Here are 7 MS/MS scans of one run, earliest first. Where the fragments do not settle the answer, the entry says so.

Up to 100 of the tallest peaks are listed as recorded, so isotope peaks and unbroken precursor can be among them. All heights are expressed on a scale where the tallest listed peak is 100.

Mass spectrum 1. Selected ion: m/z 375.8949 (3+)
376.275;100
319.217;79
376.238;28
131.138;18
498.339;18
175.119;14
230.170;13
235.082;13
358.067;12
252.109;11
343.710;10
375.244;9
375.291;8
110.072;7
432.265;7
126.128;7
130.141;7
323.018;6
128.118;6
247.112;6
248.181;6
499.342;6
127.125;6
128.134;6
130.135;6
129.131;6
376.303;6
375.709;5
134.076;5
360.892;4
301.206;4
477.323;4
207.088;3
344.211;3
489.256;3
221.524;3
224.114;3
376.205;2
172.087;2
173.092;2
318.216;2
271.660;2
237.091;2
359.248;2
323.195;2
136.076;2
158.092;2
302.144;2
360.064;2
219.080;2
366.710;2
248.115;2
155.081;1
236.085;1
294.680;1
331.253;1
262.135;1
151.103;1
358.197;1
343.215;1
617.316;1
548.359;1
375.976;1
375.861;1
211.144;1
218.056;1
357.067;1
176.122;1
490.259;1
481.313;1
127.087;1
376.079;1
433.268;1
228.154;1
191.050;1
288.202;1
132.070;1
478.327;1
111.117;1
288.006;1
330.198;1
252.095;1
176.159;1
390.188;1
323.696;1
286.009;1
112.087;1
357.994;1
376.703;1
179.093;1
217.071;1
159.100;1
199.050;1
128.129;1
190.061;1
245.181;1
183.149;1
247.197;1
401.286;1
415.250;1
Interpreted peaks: none made
Putative peptide: no peptide assigned

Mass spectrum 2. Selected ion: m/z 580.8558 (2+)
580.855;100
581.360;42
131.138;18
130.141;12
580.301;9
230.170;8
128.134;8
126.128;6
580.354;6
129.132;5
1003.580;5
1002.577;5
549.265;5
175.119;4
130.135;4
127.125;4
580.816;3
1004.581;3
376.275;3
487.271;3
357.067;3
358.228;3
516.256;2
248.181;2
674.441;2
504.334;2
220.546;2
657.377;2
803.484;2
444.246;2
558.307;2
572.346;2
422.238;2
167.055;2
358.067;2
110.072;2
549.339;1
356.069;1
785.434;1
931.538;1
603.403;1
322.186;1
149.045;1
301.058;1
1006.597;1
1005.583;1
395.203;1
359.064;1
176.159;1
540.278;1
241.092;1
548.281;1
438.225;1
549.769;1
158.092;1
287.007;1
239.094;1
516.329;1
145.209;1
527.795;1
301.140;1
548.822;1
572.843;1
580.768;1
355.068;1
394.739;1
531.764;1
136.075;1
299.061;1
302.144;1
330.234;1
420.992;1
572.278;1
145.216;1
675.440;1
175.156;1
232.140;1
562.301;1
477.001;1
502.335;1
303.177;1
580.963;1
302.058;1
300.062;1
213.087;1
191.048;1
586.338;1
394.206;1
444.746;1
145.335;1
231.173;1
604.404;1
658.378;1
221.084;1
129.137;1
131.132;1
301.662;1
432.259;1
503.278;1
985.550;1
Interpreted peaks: none made
Putative peptide: no confident match

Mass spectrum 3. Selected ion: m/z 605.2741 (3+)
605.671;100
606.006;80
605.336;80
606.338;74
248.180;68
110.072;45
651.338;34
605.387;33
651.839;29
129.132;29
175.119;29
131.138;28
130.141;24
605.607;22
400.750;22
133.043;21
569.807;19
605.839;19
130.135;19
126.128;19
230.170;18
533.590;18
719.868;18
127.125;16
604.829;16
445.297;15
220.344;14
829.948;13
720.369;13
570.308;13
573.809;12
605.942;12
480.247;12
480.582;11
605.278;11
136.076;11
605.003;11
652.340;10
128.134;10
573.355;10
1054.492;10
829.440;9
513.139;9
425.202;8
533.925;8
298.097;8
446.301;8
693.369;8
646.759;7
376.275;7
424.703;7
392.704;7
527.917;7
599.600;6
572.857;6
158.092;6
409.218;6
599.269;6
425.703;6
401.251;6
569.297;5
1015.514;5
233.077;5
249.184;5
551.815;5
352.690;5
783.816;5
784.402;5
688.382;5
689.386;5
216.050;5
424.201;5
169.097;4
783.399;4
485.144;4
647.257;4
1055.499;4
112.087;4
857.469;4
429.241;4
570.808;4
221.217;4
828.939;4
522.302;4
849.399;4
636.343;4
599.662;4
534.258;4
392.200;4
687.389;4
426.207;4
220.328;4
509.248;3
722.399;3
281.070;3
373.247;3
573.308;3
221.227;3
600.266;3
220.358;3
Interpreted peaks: none made
Putative peptide: unknown

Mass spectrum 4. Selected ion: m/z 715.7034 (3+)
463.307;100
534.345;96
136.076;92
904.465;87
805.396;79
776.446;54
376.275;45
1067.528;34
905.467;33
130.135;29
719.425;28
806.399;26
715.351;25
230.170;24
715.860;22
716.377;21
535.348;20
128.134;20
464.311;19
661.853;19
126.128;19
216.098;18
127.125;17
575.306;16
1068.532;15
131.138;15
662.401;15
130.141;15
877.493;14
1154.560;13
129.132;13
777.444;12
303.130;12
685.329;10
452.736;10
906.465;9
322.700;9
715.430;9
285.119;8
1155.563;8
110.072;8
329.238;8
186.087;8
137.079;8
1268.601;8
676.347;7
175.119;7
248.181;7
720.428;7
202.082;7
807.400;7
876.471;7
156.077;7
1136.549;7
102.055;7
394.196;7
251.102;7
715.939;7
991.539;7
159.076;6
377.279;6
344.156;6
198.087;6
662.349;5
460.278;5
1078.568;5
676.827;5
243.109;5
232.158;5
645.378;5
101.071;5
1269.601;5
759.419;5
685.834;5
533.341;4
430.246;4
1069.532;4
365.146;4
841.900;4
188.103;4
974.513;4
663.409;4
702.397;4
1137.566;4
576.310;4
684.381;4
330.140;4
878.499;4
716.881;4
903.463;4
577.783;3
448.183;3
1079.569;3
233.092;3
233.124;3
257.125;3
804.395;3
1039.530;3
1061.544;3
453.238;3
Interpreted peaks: none made
Putative peptide: no reliable match

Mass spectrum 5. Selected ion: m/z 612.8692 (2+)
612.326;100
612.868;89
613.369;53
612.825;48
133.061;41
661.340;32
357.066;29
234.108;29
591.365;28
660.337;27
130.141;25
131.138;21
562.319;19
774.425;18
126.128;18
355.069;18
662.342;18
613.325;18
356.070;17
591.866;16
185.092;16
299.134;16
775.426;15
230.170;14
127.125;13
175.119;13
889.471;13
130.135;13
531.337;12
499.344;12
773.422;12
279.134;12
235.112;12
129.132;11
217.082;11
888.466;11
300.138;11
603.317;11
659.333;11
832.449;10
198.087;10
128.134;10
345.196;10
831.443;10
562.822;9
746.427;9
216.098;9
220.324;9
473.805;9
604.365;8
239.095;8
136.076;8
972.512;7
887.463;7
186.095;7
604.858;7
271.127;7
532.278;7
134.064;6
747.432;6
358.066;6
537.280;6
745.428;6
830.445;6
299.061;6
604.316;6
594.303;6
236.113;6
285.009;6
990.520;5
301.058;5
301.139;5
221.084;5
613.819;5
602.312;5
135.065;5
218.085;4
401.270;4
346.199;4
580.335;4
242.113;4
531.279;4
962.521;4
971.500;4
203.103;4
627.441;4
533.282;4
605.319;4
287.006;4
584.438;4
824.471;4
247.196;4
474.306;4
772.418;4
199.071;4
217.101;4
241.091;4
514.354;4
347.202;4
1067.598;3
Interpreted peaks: none made
Putative peptide: none found

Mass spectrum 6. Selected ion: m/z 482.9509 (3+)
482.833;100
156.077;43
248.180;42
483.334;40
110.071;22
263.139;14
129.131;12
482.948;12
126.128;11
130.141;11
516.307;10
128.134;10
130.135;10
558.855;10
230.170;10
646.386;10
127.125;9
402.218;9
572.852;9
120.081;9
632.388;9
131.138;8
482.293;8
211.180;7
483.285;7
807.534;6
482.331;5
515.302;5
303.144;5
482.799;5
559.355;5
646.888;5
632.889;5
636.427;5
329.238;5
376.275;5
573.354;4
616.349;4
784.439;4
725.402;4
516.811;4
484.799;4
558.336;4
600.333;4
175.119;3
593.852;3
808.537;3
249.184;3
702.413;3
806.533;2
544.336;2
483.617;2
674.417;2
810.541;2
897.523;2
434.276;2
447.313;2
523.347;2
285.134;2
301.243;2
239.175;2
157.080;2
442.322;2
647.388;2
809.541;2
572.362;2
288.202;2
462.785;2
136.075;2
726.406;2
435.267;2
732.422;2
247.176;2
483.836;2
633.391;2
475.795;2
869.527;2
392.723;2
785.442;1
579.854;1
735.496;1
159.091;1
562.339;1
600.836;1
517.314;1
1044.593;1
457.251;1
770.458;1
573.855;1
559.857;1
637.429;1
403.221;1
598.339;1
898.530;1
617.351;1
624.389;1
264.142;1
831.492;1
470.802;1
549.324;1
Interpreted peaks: none made
Putative peptide: no reliable match

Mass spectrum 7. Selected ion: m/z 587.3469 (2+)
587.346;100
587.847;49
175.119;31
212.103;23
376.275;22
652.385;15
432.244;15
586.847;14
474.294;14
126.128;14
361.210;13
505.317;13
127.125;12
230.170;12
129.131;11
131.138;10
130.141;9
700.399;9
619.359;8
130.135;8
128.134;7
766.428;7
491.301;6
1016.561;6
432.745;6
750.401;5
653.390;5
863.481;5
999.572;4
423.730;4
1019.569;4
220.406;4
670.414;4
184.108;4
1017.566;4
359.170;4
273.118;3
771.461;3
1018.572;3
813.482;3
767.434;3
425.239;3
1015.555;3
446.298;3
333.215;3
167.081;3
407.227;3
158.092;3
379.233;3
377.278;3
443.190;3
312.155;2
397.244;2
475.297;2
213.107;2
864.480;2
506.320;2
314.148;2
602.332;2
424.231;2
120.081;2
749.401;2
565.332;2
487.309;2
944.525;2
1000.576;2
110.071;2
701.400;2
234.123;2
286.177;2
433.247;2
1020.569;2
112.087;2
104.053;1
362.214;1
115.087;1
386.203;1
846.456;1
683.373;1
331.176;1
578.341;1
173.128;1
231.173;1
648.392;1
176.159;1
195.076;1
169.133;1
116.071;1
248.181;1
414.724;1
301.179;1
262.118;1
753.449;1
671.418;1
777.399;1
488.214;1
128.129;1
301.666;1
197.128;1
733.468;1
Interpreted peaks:
175.119 y1
700.399 y6
813.482 y7
361.210 b1
474.294 b2
670.414 b4
771.461 b5
999.572 b7
158.092 y1-NH3
273.118 y2-NH3
386.203 y3-NH3
683.373 y6-NH3
753.449 b5-H2O
333.215 a1
446.298 a2
578.341 prec-H2O^2
587.346 prec^2
104.053 immonium M
112.087 immonium R-NH3
230.170 tag ion
126.128 reporter
127.125 reporter
128.129 reporter
128.134 reporter
129.131 reporter
130.135 reporter
130.141 reporter
131.138 reporter
231.173 tag ion isotope
362.214 b1 isotope
475.297 b2 isotope
587.847 prec^2 isotope
671.418 b4 isotope
701.400 y6 isotope
1000.576 b7 isotope
Putative peptide: (tmt)-MIPVTLDR
Confidence: high
Theoretical neutral mass: 1172.6790 Da
Mass error: +0.2 ppm
Matched intensity: 58%
Bonds covered: 5 of 7
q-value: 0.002

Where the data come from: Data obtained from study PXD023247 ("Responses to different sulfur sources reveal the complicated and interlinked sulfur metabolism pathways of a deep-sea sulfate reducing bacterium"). The sample originates from Oceanidesulfovibrio marinus. Sample details: run type: fraction series; strain: CS1; material: cells. The protein sample was treated with trypsin for digestion. Acquisition: HCD on Q Exactive Plus.